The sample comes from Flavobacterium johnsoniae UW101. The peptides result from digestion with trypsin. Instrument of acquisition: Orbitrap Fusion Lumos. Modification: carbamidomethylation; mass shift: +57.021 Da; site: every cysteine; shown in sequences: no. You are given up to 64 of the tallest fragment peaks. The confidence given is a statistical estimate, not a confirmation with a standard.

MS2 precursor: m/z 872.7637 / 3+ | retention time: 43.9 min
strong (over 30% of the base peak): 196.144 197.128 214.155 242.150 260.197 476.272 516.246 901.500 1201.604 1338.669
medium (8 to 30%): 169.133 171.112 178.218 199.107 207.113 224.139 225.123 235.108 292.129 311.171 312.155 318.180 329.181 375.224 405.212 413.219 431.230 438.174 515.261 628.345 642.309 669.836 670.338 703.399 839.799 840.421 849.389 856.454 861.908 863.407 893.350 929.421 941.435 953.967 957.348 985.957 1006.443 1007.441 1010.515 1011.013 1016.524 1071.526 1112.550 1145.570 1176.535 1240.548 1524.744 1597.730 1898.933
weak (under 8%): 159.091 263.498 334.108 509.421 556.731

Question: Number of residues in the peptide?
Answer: Number of residues: 23.

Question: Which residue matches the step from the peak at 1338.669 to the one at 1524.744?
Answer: Subtraction gives 186.075, which matches the residue mass of tryptophan (W) (186.079).

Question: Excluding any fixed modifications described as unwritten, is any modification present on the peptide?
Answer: Yes. Modification(s): oxidation on M9.

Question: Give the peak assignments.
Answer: y2 +LK (260.197), y3 +D (375.224), y4 +T (476.272), y6 +NI (703.399), y8 +PT (901.500), y9 +D (1016.524), y11 +GQ (1201.604), y12 +H (1338.669), y12²⁺ (669.836), y13 +W (1524.744), y16²⁺ +DM(ox)A (929.421), b2 +QL (242.150), b3 +S (329.181), b2-H2O (224.139), b2-NH3 (225.123), b3-H2O (311.171), b3-NH3 (312.155), b5-H2O (515.261), b5-NH3 (516.246), b6-H2O (628.345), b8-H2O (856.454), b15-H2O²⁺ (849.389), a2 (214.155), int GL (171.112), int PT (199.107), int SF-CO (207.113), int SF (235.108), int SFG (292.129), int FGL (318.180), int DM(ox)A (334.108), int LSFG (405.212), int HGQD (438.174), int PTNITD (642.309), imm(W) (159.091)

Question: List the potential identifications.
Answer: QLSFGLLDM(ox)AWHGQDPTNITDLK
Posterior probability: 0.99
Competing matches: nothing close

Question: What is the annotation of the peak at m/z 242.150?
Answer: The ion b2 gives the peak at m/z 242.150; it corresponds to the first 2 residues (QL), charge 1+.

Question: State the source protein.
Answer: Peptidase family M3 Oligopeptidase A (Fjoh_0429, A5FMU9), residues 548 to 570.

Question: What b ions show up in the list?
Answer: b2 and b3.